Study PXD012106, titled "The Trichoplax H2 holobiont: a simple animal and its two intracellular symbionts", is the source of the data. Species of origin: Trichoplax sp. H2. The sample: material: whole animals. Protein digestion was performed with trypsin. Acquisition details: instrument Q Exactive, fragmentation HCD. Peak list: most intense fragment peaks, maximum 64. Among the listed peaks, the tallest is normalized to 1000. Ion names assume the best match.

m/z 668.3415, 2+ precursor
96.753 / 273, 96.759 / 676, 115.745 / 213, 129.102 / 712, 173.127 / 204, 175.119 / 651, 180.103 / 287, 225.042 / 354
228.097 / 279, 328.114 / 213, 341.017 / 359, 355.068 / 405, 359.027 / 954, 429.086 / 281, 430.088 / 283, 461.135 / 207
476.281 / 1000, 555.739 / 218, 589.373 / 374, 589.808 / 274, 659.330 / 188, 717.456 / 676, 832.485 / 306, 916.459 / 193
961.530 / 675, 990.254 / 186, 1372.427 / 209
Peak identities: 175.119: y1; 228.097: b3-H2O; 476.281: y4; 659.330: precursor-H2O²⁺; 717.456: y6; 832.485: y7; 961.530: y8
Peptide call: GTSEEDKLSLTR
Reliability: 0.99
Competing matches: n/a
Mods: none; Formula: C54H94N16O23; Calculated mass: 1334.6678 Da; Matched intensity: 35%; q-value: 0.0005; Measured neutral mass: 1334.668 Da; Order not shown by the fragments: G1-E4, K7-L8, S9-T11